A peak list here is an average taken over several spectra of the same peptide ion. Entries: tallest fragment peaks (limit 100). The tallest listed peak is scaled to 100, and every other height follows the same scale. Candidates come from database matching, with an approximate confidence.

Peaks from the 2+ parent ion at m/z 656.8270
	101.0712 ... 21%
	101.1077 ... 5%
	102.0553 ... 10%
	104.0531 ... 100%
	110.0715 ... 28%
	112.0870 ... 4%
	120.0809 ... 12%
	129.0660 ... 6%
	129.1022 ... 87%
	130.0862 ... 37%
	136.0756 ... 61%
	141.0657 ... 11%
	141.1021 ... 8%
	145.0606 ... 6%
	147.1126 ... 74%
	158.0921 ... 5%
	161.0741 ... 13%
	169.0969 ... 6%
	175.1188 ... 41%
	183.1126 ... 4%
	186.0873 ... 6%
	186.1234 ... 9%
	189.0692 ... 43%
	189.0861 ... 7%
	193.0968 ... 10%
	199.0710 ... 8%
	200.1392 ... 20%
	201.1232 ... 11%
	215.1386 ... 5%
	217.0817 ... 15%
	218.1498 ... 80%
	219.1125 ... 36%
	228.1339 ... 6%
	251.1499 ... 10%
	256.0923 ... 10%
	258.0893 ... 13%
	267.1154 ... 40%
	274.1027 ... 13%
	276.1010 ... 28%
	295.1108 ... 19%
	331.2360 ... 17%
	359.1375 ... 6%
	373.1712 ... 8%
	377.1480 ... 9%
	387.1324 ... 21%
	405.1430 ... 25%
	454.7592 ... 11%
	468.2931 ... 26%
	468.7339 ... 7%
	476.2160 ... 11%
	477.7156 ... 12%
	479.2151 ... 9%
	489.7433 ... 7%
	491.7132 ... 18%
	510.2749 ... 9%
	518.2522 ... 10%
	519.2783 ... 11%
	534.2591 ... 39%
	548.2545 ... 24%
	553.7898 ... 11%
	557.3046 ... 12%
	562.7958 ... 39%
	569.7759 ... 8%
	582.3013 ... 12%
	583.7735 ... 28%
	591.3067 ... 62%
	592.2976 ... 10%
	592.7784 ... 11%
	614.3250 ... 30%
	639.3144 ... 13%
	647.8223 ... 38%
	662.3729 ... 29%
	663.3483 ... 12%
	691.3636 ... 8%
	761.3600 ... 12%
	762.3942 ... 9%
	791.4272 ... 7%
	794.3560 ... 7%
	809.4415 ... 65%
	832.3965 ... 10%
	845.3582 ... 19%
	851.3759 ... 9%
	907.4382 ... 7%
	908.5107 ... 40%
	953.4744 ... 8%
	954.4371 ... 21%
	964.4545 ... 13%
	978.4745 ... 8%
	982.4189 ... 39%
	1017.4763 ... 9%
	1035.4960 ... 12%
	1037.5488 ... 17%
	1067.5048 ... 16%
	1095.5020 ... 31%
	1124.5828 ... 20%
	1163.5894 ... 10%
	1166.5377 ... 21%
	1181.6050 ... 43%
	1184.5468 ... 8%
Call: MGSEVFH[Carbamidomethyl]HLAK - 0.98
PTMs: carbamidomethylation on H7; Formula: C58H89N17O16S; Calculated mass: 1311.6394 Da; Source protein: Enolase (eno, P0A6P9); Residues: 185-195; Species: Escherichia coli; Residues the ladder does not order: none
Peak assignments:
- y1, 147.1126
- y2, 218.1498
- y3, 331.2360
- y4, 468.2931
- y5, 662.3729
- y6, 809.4415
- y7, 908.5107
- y7²⁺, 454.7592
- y8, 1037.5488
- y8²⁺, 519.2783
- y9, 1124.5828
- y9²⁺, 562.7958
- y10, 1181.6050
- y10²⁺, 591.3067
- b2, 189.0692
- b3, 276.1010
- b4, 405.1430
- b7, 845.3582
- b8, 982.4189
- b8²⁺, 491.7132
- b9, 1095.5020
- b9²⁺, 548.2545
- b10, 1166.5377
- b10²⁺, 583.7735
- y1-H2O, 129.1022
- y1-NH3, 130.0862
- y2-H2O, 200.1392
- y2-NH3, 201.1232
- y8-H2O²⁺, 510.2749
- y9-H2O²⁺, 553.7898
- y10-H2O, 1163.5894
- y10-H2O²⁺, 582.3013
- b3-H2O, 258.0893
- b4-H2O, 387.1324
- a2, 161.0741
- a4, 377.1480
- a8, 954.4371
- a9, 1067.5048
- parent-H2O²⁺, 647.8223
- int GS, 145.0606
- int SE-CO, 189.0861
- int SE-H2O, 199.0710
- int SE, 217.0817
- int HL, 251.1499
- int GSE-H2O, 256.0923
- int GSE, 274.1027
- int GSEV, 373.1712
- int FH[Carbamidomethyl]H, 479.2151
- int FH[Carbamidomethyl]HL, 592.2976
- Imm-K, 101.1077
- Imm-E, 102.0553
- Imm-M, 104.0531
- Imm-H, 110.0715
- Imm-F, 120.0809

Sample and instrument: Derived from Escherichia coli. The experiment used HCD for fragmentation.